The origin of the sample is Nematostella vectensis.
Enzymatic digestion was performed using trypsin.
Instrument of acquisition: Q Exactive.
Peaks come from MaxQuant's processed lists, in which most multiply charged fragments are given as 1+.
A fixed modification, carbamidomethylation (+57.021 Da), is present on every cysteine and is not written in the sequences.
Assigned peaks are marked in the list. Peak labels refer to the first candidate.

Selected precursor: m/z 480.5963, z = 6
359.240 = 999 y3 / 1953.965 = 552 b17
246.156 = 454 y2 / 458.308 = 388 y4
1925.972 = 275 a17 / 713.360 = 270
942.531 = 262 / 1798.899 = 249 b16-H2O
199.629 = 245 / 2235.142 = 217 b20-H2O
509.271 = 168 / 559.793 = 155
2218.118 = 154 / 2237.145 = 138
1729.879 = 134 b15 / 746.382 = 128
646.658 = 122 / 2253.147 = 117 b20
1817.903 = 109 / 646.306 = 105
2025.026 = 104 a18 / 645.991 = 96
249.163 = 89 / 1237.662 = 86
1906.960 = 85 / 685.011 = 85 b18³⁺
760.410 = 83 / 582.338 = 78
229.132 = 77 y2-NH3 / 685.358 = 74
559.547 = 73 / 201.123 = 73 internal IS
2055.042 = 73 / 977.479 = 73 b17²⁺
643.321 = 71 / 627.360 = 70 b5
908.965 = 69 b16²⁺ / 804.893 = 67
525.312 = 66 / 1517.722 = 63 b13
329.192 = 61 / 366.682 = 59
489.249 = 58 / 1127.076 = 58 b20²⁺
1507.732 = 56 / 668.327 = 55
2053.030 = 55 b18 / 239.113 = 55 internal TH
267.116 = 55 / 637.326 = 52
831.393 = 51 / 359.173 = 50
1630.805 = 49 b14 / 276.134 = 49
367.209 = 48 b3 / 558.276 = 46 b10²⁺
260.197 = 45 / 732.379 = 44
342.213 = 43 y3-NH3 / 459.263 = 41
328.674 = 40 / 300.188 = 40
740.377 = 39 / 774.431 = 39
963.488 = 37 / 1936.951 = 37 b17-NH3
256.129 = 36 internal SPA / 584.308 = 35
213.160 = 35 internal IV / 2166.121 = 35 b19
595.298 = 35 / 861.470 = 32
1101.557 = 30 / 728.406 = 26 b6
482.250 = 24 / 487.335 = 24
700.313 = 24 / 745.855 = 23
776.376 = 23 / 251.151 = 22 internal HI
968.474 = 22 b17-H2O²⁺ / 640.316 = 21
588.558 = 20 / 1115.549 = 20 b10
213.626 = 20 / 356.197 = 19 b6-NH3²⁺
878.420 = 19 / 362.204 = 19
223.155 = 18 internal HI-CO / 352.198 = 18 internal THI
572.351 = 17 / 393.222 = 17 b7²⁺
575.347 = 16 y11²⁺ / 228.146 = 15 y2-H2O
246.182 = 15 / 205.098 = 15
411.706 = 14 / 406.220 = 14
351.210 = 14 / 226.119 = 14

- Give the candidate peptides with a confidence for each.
  KTHIFTGNTDQHHIVSHVISPAVIAR
Posterior probability: 0.99

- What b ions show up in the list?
  b3, b5, b6, b7, b10, b13, b14, b15, b16, b17, b18, b19 and b20.

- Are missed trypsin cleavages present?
  Missed after K1; count 1.

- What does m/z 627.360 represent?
  The identity of the m/z 627.360 peak is b5: the first 5 residues (KTHIF), charge 1+.

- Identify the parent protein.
  Uncharacterized protein (NEMVEDRAFT_v1g247592, A7SV43), residues 910 to 935.